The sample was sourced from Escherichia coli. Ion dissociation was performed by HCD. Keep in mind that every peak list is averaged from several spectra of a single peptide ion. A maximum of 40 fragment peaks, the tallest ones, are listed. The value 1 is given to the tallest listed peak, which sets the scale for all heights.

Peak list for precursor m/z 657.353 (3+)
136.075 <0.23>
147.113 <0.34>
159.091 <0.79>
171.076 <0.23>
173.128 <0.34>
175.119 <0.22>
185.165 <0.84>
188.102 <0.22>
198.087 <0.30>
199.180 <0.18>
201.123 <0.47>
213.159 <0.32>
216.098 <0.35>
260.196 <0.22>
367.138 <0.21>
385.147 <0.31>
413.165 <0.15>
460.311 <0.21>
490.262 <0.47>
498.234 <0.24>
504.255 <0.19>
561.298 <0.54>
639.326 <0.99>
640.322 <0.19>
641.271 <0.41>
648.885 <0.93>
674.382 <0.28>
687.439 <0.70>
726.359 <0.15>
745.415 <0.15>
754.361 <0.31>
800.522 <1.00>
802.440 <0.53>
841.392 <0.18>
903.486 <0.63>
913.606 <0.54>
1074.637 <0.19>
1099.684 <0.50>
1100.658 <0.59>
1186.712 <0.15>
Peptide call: VTPADQ[Deamidated]IDIITGALAGTANK (confidence 99%)
Chemical formula: C85H144N22O31 | Theoretical neutral mass: 1969.0368 Da | Bonds covered: 10 of 19 | Protein: Acetylglutamate kinase (argB, P0A6C8) | Position in protein: 67-86
Interpreted peaks: 903.486 is y10, 561.298 is y6, 802.440 is y9, 201.123 is b2, 490.262 is y5, 641.271 is internal PADQ[Deamidated]ID, 147.113 is y1, 173.128 is a2, 674.382 is y7, 841.392 is b8, 413.165 is internal PADQ[Deamidated], 726.359 is b7, 745.415 is y8